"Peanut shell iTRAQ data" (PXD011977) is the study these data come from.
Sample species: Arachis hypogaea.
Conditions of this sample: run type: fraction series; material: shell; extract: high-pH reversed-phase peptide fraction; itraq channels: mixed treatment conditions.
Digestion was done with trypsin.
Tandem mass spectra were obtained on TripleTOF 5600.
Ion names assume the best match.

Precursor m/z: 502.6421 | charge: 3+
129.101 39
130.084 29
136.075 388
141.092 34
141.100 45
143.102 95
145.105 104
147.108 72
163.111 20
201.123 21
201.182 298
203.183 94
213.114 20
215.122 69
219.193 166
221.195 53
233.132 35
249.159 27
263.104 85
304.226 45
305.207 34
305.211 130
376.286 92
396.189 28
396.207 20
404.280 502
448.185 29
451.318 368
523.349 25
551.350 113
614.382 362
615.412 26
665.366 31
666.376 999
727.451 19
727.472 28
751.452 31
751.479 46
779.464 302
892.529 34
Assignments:
  666.38 b3
  404.28 b1
  136.08 Imm-Y
  451.32 y1
  614.38 y2
  779.46 b4
  305.21 whole tag
  551.35 b2
  376.29 a1
  263.10 internal-FD
  727.47 y3
  523.35 a2
Leading candidate: (+304.21)-VFDLLYK(+304.21) (secure, 99%)
Modifications: an iTRAQ 8-plex tag on the N-terminus and an iTRAQ 8-plex tag on K7
Calculated monoisotopic mass: 1504.9115 Da
Matched intensity: 68%
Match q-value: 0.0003
Order not shown by the fragments: none